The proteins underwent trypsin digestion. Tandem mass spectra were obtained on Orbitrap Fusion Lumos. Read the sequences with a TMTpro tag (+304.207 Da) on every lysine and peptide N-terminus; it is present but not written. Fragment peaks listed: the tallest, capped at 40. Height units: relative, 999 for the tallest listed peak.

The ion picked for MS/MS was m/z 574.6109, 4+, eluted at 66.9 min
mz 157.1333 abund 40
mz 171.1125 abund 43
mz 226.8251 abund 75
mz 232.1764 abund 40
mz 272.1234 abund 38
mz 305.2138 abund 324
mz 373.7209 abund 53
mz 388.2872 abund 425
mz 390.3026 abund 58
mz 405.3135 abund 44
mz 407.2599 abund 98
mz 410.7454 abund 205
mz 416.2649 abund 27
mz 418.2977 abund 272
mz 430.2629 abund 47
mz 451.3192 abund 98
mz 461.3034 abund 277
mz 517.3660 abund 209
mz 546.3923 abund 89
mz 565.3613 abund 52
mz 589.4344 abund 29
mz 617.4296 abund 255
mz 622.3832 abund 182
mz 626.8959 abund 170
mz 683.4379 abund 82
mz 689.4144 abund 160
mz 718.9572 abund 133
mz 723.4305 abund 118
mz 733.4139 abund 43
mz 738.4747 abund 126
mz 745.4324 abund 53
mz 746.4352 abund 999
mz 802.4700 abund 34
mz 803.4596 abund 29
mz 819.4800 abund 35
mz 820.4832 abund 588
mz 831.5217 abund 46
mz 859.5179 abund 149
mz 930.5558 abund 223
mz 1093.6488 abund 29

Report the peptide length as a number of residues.
Peptide length = 14 residues.

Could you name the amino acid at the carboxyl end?
Lysine, symbol K.

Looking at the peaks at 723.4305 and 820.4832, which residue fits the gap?
A residue mass of 97.0528, that of proline (P), matches the observed gap of 97.0527.

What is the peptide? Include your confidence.
1) IVGDGIAIKPTGNK (secure, 99%)

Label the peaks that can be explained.
internal GI 171.1125
internal VGD 272.1234
tag ion 305.2138
a1 390.3026
y5++ 410.7454
b1 418.2977
y1 451.3192
b2 517.3660
a3 546.3923
y2 565.3613
internal AIK 617.4296
y3 622.3832
y6++ 626.8959
y7++ 683.4379
b4 689.4144
y8++ 718.9572
y4 723.4305
b9++ 738.4747
b5 746.4352
y5-H2O 802.4700
y5-NH3 803.4596
y5 820.4832
a6 831.5217
b6 859.5179
b7 930.5558

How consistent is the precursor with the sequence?
Theory gives m/z 574.6109; the error is then +0.1 ppm.